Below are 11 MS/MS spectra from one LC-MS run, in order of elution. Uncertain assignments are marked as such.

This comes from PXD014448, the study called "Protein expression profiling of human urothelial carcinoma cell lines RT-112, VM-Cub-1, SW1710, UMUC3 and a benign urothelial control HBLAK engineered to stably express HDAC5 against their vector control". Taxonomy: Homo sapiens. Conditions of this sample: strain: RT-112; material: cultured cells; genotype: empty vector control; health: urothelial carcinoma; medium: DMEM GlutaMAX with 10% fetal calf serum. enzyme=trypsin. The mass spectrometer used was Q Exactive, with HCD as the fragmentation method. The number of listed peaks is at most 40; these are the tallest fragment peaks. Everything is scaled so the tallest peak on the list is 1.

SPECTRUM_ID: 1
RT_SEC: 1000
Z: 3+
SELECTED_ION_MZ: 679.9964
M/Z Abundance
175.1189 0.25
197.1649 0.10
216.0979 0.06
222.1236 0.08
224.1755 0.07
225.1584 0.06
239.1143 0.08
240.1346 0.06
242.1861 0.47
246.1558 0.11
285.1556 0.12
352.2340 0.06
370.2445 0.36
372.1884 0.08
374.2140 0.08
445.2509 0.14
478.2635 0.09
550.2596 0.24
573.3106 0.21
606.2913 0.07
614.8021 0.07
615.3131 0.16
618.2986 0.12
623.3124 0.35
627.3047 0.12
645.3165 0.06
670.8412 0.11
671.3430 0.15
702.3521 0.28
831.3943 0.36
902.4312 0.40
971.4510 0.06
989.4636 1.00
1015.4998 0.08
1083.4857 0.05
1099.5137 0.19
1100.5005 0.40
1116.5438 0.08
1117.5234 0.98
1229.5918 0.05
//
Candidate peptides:
* KLDQEMEQLNH[+57.0215]HTTTR (confidence 0.15)
* [+57.0215]-KLDQEMEQLNHHTTTR (confidence 0.10)
* something else (confidence 0.75)
Fragment annotation (best match):
ion	m/z
y1	175.1189
y4	478.2635
y5	615.3131
b2	242.1861
b10	1229.5918
b13²⁺	831.3943
b2-H2O	224.1755
b2-NH3	225.1584
b10-H2O²⁺	606.2913

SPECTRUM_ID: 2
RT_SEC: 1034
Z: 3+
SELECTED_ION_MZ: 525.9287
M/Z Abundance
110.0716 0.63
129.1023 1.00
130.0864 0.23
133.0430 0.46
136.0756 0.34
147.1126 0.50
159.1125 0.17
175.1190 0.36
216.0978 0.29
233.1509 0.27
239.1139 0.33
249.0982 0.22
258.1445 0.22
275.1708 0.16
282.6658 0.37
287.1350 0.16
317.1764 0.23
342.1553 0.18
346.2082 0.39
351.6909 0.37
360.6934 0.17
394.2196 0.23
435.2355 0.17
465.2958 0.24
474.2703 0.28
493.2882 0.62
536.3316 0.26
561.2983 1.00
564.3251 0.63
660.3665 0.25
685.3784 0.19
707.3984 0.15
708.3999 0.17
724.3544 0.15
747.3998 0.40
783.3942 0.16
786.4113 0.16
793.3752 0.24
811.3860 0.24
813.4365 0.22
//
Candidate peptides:
* [+57.0215]-MRPGVAC[+57.0215]SVSQAQK (confidence 0.50)
* M[+57.0215]RPGVAC[+57.0215]SVSQAQK (confidence 0.10)
* something else (confidence 0.40)
Fragment annotation (best match):
ion	m/z
y1	147.1126
y2	275.1708
y3	346.2082
y4	474.2703
y5	561.2983
y6	660.3665
y7	747.3998
y1-H2O	129.1023
y1-NH3	130.0864
y2-NH3	258.1445
a2	317.1764
SQA internal	287.1350
immonium C(cam)	133.0430

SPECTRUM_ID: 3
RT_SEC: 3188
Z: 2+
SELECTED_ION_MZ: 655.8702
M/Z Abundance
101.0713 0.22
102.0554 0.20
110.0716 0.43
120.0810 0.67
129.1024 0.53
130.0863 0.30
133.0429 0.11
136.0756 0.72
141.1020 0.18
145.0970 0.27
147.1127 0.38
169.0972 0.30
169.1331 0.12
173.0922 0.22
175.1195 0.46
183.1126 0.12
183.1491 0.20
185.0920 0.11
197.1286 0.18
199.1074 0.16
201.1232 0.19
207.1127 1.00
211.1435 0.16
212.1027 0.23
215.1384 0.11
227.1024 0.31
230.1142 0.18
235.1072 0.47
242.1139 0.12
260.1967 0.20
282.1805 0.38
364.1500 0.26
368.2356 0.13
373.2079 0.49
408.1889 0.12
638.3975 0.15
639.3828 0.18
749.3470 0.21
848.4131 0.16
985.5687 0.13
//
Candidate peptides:
* VPELNVQN[+0.9840]GVLK (confidence 0.50)
* VPELN[+0.9840]VQNGVLK (confidence 0.20)
* something else (confidence 0.30)
Fragment annotation (best match):
ion	m/z
y1	147.1127
y2	260.1967
y9	985.5687
b2	197.1286
y1-H2O	129.1024
y1-NH3	130.0863
a2	169.1331
immonium Q	101.0713
immonium E	102.0554

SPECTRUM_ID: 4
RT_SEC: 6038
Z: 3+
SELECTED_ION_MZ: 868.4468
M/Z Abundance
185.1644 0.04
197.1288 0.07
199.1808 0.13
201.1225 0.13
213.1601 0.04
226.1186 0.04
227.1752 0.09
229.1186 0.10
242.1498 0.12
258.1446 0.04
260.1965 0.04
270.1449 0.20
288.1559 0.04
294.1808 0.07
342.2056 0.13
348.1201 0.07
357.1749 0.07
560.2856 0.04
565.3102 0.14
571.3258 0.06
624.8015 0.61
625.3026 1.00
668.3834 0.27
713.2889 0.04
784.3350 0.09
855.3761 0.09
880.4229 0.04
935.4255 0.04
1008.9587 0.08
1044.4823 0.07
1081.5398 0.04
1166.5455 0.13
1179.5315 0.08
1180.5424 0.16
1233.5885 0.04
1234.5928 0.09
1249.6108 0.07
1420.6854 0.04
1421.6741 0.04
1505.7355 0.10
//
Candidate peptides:
* ILDLQLEDNKWAC[+57.0215]NC[+57.0215]DLLQLK as its M+1 isotope (confidence 0.70)
* something else (confidence 0.30)
Fragment annotation:
ion	m/z
y2	260.1965
y10	1234.5928
y11	1420.6854
b2	227.1752
b3	342.2056
y14-H2O²⁺	880.4229
a2	199.1808

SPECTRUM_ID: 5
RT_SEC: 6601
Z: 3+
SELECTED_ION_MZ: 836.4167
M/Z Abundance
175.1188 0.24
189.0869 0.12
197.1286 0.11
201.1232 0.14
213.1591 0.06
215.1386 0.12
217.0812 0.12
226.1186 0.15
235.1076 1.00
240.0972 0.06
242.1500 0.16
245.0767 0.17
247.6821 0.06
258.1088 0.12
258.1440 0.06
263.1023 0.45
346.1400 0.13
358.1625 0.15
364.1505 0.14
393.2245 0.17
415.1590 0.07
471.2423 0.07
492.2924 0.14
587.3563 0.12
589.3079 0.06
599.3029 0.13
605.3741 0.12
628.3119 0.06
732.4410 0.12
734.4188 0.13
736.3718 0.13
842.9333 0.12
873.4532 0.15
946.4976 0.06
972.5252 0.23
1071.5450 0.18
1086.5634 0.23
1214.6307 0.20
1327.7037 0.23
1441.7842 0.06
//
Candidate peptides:
* DFTSEQIDEILQNHTEIVFAR as its M+2 isotope (confidence 0.90)
Elemental formula: C110H169N29O38
Calculated monoisotopic mass: 2504.2183 Da
Fragment annotation:
ion	m/z
y1	175.1188
y3	393.2245
y4	492.2924
y5	605.3741
y6	734.4188
y8	972.5252
y9	1086.5634
y10	1214.6307
y11	1327.7037
y14²⁺	842.9333
y18²⁺	1071.5450
b2	263.1023
b3	364.1505
y10-NH3²⁺	599.3029
b3-H2O	346.1400
a2	235.1076
TS internal	189.0869
IV internal	213.1591
SE internal	217.0812
EQ-H2O internal	240.0972
QI internal	242.1500
DE internal	245.0767
EQ internal	258.1088
IDE internal	358.1625
IDEI internal	471.2423

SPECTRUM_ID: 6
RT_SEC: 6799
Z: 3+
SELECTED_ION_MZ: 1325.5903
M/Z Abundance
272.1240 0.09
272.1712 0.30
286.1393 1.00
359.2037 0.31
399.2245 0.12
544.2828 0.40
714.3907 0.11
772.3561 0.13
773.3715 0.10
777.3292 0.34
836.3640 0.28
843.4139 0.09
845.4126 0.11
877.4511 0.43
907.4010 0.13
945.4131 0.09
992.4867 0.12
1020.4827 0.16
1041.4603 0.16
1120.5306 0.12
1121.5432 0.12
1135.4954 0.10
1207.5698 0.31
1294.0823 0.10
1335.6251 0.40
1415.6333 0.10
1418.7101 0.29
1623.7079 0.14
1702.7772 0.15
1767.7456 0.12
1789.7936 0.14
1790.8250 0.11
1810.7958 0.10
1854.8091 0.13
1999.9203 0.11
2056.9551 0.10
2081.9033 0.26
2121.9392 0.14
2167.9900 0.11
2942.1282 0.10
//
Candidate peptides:
* DLQSEFGITGDPQPSSFSPSSWC[+57.0215]Q[+0.9840]GASQDYGLGGASPR (confidence 0.35)
* DLQSEFGITGDPQPSSFSPSSWC[+57.0215]QGASQDYGLGGASPR as its M+1 isotope (confidence 0.20)
* something else (confidence 0.45)
Fragment annotation (best match):
ion	m/z
y2	272.1712
y3	359.2037
y6	544.2828
y8	714.3907
y9	877.4511
y10	992.4867
y11	1120.5306
y12	1207.5698
y14	1335.6251
y17	1810.7958
y20	2081.9033
y20²⁺	1041.4603
y25²⁺	1294.0823
b7	777.3292
b17-NH3	1789.7936
PSS internal	272.1240
y11 iso1	1121.5432

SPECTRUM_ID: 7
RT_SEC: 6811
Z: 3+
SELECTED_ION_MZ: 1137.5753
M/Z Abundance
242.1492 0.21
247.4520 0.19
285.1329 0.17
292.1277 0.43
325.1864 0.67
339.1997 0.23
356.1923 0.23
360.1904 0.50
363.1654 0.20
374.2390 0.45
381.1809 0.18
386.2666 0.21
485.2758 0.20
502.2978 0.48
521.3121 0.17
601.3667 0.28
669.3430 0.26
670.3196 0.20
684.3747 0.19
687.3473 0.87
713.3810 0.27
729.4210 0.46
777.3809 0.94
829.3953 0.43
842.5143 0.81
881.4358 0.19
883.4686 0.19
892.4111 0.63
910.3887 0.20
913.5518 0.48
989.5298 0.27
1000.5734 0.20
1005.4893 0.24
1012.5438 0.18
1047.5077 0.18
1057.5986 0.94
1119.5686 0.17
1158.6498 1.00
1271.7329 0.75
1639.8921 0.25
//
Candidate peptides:
* FSGAPNLPVYVVDC[+57.0215]SSSGTSILTGSAIQVQNIK as its M+1 isotope (confidence 0.25)
* something else (confidence 0.75)
Fragment annotation:
ion	m/z
y3	374.2390
y4	502.2978
y5	601.3667
y6	729.4210
y7	842.5143
y8	913.5518
y9	1000.5734
y10	1057.5986
y11	1158.6498
y12	1271.7329
b3	292.1277
b4	363.1654
b7	687.3473
b9	883.4686
y4-NH3	485.2758
b7-H2O	669.3430
b7-NH3	670.3196
IQ internal	242.1492
PNL internal	325.1864
QVQ internal	356.1923
PVY internal	360.1904
PNLPVY internal	684.3747

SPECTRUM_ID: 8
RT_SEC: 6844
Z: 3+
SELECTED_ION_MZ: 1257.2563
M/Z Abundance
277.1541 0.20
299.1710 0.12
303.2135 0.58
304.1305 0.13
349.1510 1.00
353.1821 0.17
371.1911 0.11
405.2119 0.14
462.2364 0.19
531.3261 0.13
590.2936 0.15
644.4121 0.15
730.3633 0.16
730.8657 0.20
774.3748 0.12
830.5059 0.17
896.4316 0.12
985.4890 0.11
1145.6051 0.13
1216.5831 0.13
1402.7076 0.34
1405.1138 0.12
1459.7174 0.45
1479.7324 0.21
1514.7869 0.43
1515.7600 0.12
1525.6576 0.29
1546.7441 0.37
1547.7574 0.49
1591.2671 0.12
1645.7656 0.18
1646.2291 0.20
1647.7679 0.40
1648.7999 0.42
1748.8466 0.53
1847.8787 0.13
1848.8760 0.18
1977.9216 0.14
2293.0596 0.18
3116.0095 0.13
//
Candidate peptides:
* GQYLQLQELEC[+57.0215]DWEEVTTSGPC[+57.0215]GEESVLLDRK as its M+1 isotope (confidence 0.90)
Elemental formula: C160H250N42O59S2
Calculated monoisotopic mass: 3767.7295 Da
Fragment annotation:
ion	m/z
y2	303.2135
y4	531.3261
y5	644.4121
y7	830.5059
y10	1145.6051
y12	1402.7076
y13	1459.7174
y13²⁺	730.3633
y14	1546.7441
y15	1647.7679
y16	1748.8466
y24²⁺	1405.1138
b3	349.1510
b4	462.2364
b5	590.2936
y28-NH3²⁺	1645.7656
y31-NH3²⁺	1847.8787
YL internal	277.1541
LQE-H2O internal	353.1821
LQE internal	371.1911
QYL internal	405.2119
y13²⁺ iso1	730.8657
y14 iso1	1547.7574

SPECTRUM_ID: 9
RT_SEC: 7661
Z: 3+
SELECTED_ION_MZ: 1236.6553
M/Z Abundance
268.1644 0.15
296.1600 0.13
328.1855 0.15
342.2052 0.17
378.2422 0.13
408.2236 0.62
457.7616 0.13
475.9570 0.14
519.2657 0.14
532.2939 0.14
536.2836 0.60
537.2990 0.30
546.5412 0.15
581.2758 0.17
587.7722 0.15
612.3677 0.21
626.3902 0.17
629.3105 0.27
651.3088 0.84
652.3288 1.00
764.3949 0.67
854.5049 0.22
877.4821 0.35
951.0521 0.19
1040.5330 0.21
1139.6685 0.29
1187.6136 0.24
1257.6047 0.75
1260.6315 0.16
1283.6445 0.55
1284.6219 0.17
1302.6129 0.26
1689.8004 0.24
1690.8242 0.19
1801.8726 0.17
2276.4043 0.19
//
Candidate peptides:
* GKDLVVLELATPPLTQDLLQEEDFYILDQGGFK as its M+3 isotope (confidence 0.90)
Elemental formula: C170H266N38O54
Calculated monoisotopic mass: 3703.9237 Da
Fragment annotation:
ion	m/z
y4	408.2236
y5	536.2836
y6	651.3088
y7	764.3949
y8	877.4821
y9	1040.5330
y10	1187.6136
y15	1801.8726
y22²⁺	1283.6445
b6	612.3677
b8	854.5049
b11	1139.6685
y5-NH3	519.2657
y11-H2O	1284.6219
TPP internal	296.1600
DLV internal	328.1855
VLE internal	342.2052
PPLTQD internal	652.3288

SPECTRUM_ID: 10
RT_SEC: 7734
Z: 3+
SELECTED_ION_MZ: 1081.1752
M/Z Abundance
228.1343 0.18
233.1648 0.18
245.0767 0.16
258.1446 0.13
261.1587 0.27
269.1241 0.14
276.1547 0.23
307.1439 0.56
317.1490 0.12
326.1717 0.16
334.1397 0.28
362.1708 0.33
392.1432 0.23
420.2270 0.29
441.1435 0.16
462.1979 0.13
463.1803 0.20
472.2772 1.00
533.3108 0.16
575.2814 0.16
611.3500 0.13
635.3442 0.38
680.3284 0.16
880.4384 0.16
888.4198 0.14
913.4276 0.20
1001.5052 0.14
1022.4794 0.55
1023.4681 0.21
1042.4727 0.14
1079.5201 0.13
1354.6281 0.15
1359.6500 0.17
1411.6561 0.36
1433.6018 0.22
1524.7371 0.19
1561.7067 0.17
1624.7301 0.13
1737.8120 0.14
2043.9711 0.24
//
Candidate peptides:
* DVFADEFIFLPGNTLKDFEEGC[+57.0215]YLLC[+57.0215]K as its M+1 isotope (confidence 0.40)
* something else (confidence 0.60)
Fragment annotation:
ion	m/z
y2	307.1439
y3	420.2270
y4	533.3108
y7	913.4276
y8	1042.4727
y11	1433.6018
y12	1561.7067
y14²⁺	888.4198
y17	2043.9711
y17²⁺	1022.4794
b3	362.1708
b23²⁺	1354.6281
PGN internal	269.1241
FAD internal	334.1397
DEF internal	392.1432
FADE internal	463.1803
PGNTLK internal	611.3500

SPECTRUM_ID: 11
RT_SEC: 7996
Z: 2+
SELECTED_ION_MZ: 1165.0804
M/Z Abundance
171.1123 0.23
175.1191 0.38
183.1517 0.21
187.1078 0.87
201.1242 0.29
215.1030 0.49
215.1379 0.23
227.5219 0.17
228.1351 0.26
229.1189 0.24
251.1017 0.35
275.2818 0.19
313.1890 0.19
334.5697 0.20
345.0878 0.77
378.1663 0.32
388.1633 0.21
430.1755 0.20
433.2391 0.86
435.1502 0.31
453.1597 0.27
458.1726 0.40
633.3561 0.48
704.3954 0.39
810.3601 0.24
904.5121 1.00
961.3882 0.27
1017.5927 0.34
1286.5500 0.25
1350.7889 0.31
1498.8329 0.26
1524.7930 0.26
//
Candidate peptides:
* DVYSSDYFSFVLSLASLNATK as its M+2 isotope (confidence 0.90)
Elemental formula: C107H159N23O35
Calculated monoisotopic mass: 2326.1369 Da
Fragment annotation:
ion	m/z
y4	433.2391
y6	633.3561
y7	704.3954
y9	904.5121
y10	1017.5927
b2	215.1030
b3	378.1663
a2	187.1078
LS internal	201.1242
LN internal	228.1351
YS internal	251.1017
YSSD internal	453.1597